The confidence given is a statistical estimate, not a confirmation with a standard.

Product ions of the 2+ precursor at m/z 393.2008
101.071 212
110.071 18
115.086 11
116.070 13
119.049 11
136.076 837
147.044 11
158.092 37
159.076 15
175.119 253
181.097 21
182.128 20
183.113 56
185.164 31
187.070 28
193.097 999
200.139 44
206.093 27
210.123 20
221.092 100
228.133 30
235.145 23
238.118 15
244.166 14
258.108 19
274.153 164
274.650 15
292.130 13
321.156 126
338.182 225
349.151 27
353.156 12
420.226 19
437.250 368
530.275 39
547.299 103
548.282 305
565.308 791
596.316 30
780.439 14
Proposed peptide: FSGGVYR (85%)
Chemical formula: C36H52N10O10
Cleavages seen: 4 of 6
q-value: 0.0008
Annotated peaks: 136.076: imm(Y) | 158.092: y1-NH3 | 175.119: y1 | 292.130: b3 | 321.156: y2-NH3 | 338.182: y2 | 349.151: b4 | 420.226: y3-NH3 | 437.250: y3

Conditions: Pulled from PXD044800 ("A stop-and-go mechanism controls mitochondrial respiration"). Source species: Saccharomyces cerevisiae. Sample details: material: mitochondria. The proteins were cleaved with trypsin. Instrument = Orbitrap Exploris 480.